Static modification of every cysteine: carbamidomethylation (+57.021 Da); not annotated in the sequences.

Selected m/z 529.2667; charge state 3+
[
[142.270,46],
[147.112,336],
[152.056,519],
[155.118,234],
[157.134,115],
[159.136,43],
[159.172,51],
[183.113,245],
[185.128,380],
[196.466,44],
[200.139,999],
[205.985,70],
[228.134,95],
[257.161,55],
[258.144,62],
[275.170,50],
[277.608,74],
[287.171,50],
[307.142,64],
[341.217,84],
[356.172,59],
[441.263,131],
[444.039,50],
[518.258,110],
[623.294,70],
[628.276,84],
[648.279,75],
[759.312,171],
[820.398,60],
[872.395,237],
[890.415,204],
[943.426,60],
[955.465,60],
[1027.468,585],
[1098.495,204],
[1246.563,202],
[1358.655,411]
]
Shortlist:
1) NLLFAHLEEDEQK	confident, 99%
PTMs: none
Chemical formula: C70H108N18O24
Precursor mass error: -0.1 ppm
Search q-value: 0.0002
Protein: cAMP-dependent protein kinase regulatory subunit (kin-2, P30625)
Observed mass: 1584.778 Da
Peak labels:
[
[142.270,46] "unknown",
[147.112,336] "y1",
[152.056,519] "unknown",
[155.118,234] "unknown",
[157.134,115] "unknown",
[159.136,43] "unknown",
[159.172,51] "unknown",
[183.113,245] "unknown",
[185.128,380] "unknown",
[196.466,44] "unknown",
[200.139,999] "a2",
[205.985,70] "unknown",
[228.134,95] "b2",
[257.161,55] "y2-H2O",
[258.144,62] "y2-NH3",
[275.170,50] "y2",
[277.608,74] "unknown",
[287.171,50] "unknown",
[307.142,64] "unknown",
[341.217,84] "b3",
[356.172,59] "FAH internal",
[441.263,131] "unknown",
[444.039,50] "unknown",
[518.258,110] "unknown",
[623.294,70] "y10(2+)",
[628.276,84] "unknown",
[648.279,75] "y5",
[759.312,171] "y6-H2O",
[820.398,60] "unknown",
[872.395,237] "y7-H2O",
[890.415,204] "y7",
[943.426,60] "unknown",
[955.465,60] "unknown",
[1027.468,585] "y8",
[1098.495,204] "y9",
[1246.563,202] "unknown",
[1358.655,411] "y11"
]

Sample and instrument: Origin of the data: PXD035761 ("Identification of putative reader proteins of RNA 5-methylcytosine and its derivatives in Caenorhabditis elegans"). Organism: Caenorhabditis elegans. Digestion enzyme: trypsin. Acquired on Q Exactive. Fragment m/z values are singly charged equivalents where a charge could be assigned, and as recorded otherwise.